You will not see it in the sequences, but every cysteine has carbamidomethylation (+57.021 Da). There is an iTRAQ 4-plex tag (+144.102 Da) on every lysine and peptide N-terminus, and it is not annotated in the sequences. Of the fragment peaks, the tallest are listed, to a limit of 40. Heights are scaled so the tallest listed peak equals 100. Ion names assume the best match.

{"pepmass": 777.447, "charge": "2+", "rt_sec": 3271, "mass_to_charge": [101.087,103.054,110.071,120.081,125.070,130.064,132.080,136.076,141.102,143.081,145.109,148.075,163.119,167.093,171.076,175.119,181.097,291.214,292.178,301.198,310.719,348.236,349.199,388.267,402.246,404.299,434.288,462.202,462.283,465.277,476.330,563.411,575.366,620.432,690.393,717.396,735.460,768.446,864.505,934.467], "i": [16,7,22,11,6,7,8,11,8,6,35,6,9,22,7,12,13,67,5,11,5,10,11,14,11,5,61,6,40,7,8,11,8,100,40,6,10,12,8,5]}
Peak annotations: y1+ at 291.214, y2+ at 563.411, y3+ at 620.432, y4+ at 735.460, y5+ at 864.505, b1+ at 292.178, b2+ at 349.199, b3+ at 462.283, b4+ at 575.366, b5+ at 690.393, b7+ at 934.467, a3+ at 434.288, prec-H2O++ at 768.446, immonium F at 120.081, cleaved tag at 145.109
Candidate peptides:
1. FGLLDEDGKK, probability 0.99
Monoisotopic mass: 1552.8826 Da | Explained intensity: 64% | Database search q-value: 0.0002 | Observed mass: 1552.879 Da | Order not shown by the fragments: none

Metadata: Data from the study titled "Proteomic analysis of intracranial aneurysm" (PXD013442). Organism(s): Homo sapiens. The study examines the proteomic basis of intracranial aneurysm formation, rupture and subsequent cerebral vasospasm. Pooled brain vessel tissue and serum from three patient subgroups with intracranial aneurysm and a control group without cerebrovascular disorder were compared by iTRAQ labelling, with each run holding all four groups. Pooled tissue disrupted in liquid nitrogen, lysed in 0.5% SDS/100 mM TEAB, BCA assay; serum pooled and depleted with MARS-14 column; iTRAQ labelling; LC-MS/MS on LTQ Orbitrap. Sample details: material: brain vessel tissue; groups in itraq mix: control and three intracranial aneurysm subgroups (pooled). Digestion protease: trypsin. MS2 spectra: HCD, acquired on LTQ Orbitrap.